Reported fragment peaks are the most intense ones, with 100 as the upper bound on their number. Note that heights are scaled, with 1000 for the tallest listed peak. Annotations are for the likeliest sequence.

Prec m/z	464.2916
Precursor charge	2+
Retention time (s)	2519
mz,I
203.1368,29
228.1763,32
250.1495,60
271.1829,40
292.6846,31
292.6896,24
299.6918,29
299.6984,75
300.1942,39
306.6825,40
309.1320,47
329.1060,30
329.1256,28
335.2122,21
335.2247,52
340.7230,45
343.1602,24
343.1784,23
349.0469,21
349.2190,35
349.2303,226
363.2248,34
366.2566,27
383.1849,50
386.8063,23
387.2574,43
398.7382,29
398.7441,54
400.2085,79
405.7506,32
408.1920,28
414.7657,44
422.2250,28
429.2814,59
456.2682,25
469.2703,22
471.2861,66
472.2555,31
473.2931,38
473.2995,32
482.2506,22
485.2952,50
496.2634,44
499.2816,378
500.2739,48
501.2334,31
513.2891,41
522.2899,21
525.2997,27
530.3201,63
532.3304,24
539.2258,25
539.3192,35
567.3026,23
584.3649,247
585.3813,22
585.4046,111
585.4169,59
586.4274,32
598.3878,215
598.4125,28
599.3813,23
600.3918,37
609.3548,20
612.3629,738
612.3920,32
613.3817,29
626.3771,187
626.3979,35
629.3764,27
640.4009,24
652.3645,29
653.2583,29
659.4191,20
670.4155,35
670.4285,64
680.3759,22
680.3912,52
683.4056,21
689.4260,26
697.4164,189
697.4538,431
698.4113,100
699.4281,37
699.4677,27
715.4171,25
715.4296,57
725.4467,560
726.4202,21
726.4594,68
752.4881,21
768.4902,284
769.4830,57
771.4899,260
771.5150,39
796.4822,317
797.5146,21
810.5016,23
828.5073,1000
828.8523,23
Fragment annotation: 828.5073 [y7], 612.3629 [b5], 725.4467 [b6], 697.4538 [a6], 499.2816 [b4], 796.4822 [b7], 768.4902 [a7], 771.4899 [y6], 584.3649 [a5], 585.4046 [y5], 400.2085 [internal GWR], 471.2861 [a4], 398.7441 [b7 2+], 414.7657 [y7 2+], 513.2891 [internal GWRL], 306.6825 [b5 2+], 363.2248 [b6 2+], 203.1368 [y2], 456.2682 [internal WRL], 343.1784 [b3], 482.2506 [b4-NH3]
Potential peptides:
1) VGWRLIAL | very strong, 99%
Chemical formula: C45H74N12O9; Calculated mass: 926.5702 Da; Bonds covered: 7 of 7; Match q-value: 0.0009; Protein match: Mitofusin-2 (Mfn2, Q80U63); Residues: 629-636; Protein's organism: Mus musculus

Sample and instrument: Biological source: Mus musculus. Recorded for this sample: material: plasma; extract: endogenous peptide extract. Note that the peptides were measured with no protease digestion. Instrument used: timsTOF HT.